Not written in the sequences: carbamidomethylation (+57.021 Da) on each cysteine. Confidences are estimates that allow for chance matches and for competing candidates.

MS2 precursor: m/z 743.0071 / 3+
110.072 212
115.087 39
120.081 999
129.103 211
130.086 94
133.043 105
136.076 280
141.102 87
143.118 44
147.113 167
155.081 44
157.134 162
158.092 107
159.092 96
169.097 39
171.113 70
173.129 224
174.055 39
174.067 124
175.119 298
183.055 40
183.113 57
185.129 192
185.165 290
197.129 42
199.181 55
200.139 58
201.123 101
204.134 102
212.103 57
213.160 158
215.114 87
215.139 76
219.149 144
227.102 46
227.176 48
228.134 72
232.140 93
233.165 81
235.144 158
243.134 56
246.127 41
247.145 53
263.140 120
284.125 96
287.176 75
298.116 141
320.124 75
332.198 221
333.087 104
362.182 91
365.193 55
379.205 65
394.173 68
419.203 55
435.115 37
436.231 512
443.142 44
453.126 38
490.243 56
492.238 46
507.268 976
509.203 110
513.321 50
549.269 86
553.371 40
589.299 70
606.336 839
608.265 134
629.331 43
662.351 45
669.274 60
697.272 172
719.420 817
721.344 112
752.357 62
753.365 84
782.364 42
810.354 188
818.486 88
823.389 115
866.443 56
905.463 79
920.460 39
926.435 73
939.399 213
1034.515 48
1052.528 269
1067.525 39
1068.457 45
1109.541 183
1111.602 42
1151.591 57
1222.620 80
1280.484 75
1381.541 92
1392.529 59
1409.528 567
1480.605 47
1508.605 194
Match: DGCLNHIEEN[Ammonia-loss]DEVLVAGFGR (likely)
Precursor neutral mass: 2225.999 Da
Peak annotations: 175.119: y1 | 232.140: y2 | 379.205: y3 | 436.231: y4 | 507.268: y5 | 606.336: y6 | 719.420: y7 | 818.486: y8 | 333.087: b3 | 697.272: b6 | 810.354: b7 | 939.399: b8 | 1280.484: b11 | 1409.528: b12 | 1508.605: b13 | 158.092: y1-NH3 | 215.114: y2-NH3 | 362.182: y3-NH3 | 419.203: y4-NH3 | 490.243: y5-NH3 | 669.274: a6 | 782.364: a7 | 1381.541: a12 | 1480.605: a13 | 143.118: internal VA-CO | 171.113: internal VA | 185.165: internal VL-CO | 200.139: internal LN-CO | 213.160: internal VL | 215.139: internal IE-CO | 228.134: internal LN | 243.134: internal IE | 365.193: internal LNH | 110.072: imm H | 120.081: imm F | 133.043: imm C(cam)

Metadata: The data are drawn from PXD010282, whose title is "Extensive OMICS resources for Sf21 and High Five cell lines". The study covers Spodoptera frugiperda and Trichoplusia ni. The sample: strain: Sf21; material: cells; extract: tryptic peptides, high pH reversed-phase prefractionated; method: MaxQuant Andromeda peak list, HCD FTMS. Protein digestion was performed with trypsin. Fragment peaks have been charge-reduced to 1+ wherever their charge could be determined.